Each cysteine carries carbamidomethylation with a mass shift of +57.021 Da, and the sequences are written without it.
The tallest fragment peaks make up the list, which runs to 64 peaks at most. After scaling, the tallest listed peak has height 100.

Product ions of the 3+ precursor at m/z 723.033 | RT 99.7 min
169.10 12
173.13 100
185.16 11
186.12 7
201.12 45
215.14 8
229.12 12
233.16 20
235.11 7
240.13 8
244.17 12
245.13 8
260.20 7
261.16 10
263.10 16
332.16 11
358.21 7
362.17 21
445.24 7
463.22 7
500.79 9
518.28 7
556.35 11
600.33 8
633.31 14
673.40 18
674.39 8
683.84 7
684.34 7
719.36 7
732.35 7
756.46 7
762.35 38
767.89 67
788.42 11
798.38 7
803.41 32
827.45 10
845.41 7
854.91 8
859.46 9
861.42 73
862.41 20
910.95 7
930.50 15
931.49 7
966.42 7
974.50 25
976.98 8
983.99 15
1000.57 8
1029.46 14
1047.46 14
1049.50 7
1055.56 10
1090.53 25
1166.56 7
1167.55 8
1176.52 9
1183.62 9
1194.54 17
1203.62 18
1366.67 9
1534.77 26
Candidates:
#1 TVFDVAPAYLCAADGAELRK - 0.99
Chemical formula: C96H151N25O30S; Measured neutral mass: 2166.077 Da
Assignments:
y6: 673.40
y7: 788.42
y8: 859.46
y9: 930.50
y10: 1090.53
y11: 1203.62
y12: 1366.67
y12(2+): 683.84
y13(2+): 719.36
y14: 1534.77
y14(2+): 767.89
y15(2+): 803.41
y18(2+): 983.99
b2: 201.12
b4: 463.22
a2: 173.13
internal AP: 169.10
internal AY: 235.11
internal APA: 240.13
internal FD: 263.10
internal PAY: 332.16
internal VFD: 362.17
internal PAYL: 445.24
y12(2+) M+1: 684.34

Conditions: Protein digestion was performed with trypsin.